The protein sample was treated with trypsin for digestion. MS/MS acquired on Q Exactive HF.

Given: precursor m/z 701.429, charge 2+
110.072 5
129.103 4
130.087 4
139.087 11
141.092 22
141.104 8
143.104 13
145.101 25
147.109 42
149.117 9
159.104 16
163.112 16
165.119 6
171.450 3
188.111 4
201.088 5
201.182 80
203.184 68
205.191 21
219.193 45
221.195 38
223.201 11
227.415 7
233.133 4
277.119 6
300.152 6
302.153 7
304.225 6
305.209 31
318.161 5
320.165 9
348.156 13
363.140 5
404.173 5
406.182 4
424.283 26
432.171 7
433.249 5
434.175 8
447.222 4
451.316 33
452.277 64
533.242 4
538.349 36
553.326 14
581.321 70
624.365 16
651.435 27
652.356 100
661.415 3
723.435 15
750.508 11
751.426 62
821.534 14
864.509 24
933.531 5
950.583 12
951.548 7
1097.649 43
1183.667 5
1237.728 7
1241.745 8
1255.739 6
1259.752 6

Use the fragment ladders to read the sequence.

The precursor at m/z 701.429 with charge 2+ has a neutral mass of 1400.843 Da.

y-ion ladder, read starting at the C-terminus, from H2O plus a proton (19.018):
y1 451.316: +432.298 = K(+304.21)
y2 538.349: +87.033 = S
y3 651.435: +113.086 = L/I
y4 750.508: +99.073 = V
y5 821.534: +71.026 = A
y6 950.583: +129.049 = E
End of the y ladder to MH+: 451.27 = F with the terminal +304.21

b ions: N-terminus first, starting mass one proton (1.007):
b1 452.277: +451.270 = F with the terminal +304.21
b2 581.321: +129.044 = E
b3 652.356: +71.035 = A
b4 751.426: +99.070 = V
b5 864.509: +113.083 = L/I
b6 951.548: +87.039 = S
Last b ion to whole peptide (MH+, less water): 432.29 = K(+304.21)

It matches (itraq8)-FEAVLSK(itraq8), which is 1400.849 Da by calculation. These steps cannot tell L from I.

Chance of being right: 0.99
Peaks accounted for: 201.09 int. EA; 300.15 int. EAV; 305.21 tag ion; 424.28 a1+; 451.32 y1+; 452.28 b1+; 538.35 y2+; 553.33 a2+; 581.32 b2+; 624.37 a3+; 651.44 y3+; 652.36 b3+; 723.44 a4+; 750.51 y4+; 751.43 b4+; 821.53 y5+; 864.51 b5+; 933.53 b6-H2O+; 950.58 y6+; 951.55 b6+